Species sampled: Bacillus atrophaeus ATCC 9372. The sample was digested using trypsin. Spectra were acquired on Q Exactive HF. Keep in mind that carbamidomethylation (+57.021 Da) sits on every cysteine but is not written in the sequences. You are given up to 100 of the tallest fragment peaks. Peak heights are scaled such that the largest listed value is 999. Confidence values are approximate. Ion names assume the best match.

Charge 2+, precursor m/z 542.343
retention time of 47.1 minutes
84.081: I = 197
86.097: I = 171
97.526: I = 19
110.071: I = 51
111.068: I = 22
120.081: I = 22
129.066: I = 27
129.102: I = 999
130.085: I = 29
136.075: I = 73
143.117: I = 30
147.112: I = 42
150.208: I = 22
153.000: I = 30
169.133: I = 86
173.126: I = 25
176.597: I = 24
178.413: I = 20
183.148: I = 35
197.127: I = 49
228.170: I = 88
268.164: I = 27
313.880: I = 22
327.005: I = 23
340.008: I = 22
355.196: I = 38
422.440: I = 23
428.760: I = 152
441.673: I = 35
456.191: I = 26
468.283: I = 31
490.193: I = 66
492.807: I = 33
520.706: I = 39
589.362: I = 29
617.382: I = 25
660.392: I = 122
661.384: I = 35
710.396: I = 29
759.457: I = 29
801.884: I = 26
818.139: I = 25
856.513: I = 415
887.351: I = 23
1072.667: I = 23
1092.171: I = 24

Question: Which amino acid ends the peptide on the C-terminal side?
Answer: It is lysine (K).

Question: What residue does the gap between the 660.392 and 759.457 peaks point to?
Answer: The distance between the peaks is 99.065, which fits the residue mass of valine (V), 99.068.

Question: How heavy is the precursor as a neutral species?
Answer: Applying (m/z − 1.00728) × 2 yields 1082.671 Da.

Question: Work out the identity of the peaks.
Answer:
ion	m/z
y1 +K	147.112
y6	660.392
y7 +V	759.457
y8 +P	856.513
y8++	428.760
y9++ +K	492.807
b2 +VK	228.170
y1-H2O	129.102
y1-NH3	130.085
int. PVA	268.164
int. PVAS	355.196
int. PVASI	468.283
immonium K-NH3	84.081
immonium L/I	86.097

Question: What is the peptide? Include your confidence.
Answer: VKPVASILEK, 99%